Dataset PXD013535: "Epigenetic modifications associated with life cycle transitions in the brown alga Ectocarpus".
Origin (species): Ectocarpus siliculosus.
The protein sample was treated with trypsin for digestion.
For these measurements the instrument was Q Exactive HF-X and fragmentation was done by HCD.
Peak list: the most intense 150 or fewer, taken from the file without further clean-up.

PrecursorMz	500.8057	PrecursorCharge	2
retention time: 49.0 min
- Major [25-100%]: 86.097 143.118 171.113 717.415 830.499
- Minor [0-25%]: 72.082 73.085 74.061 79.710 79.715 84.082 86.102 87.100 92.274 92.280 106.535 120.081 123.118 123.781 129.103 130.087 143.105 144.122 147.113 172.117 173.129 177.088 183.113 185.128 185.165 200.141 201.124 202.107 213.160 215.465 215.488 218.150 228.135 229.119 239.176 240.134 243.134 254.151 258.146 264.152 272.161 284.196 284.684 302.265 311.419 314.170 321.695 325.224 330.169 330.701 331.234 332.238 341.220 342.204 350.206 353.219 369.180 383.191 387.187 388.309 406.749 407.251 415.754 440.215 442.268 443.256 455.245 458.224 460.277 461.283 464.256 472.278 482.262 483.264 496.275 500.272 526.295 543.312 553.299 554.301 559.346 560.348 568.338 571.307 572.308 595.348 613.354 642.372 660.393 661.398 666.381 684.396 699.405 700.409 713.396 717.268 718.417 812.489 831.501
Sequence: AVIGTVELAK
How sure: very high, 99%
Modifications: none; Mass error: +0.4 ppm; Bond coverage: 8 of 9; Species: Ectocarpus siliculosus; Observed mass: 999.597 Da; Order not shown by the fragments: A1-V2
Annotated peaks:
72.08: imm(V)
73.09: imm(V) isotope
74.06: imm(T)
84.08: imm(K-NH3)
86.10: imm(L/I)
87.10: imm(L/I) isotope
129.10: y1-H2O
130.09: y1-NH3
143.12: a2
144.12: a2 isotope
147.11: y1
171.11: b2
172.12: b2 isotope
185.13: int. LA
185.17: int. VI-CO
200.14: y2-H2O
201.12: y2-NH3
213.16: int. VI
218.15: y2
229.12: int. VE
240.13: int. GTV-H2O
243.13: int. EL
254.15: int. IGT-H2O
258.15: int. GTV
272.16: int. IGT
284.20: b3
314.17: int. ELA
321.70: y6-H2O++
330.17: int. TVE
330.70: y6++
331.23: y3
332.24: y3 isotope
341.22: b4
342.20: int. VEL
350.21: y7-H2O++
387.19: int. GTVE
406.75: y8-H2O++
407.25: y8-H2O++ isotope
415.75: y8++
442.27: b5
443.26: y4-NH3
460.28: y4
461.28: y4 isotope
559.35: y5
560.35: y5 isotope
660.39: y6
661.40: y6 isotope
699.41: y7-H2O
700.41: y7-H2O isotope
717.42: y7
718.42: y7 isotope
812.49: y8-H2O
830.50: y8
831.50: y8 isotope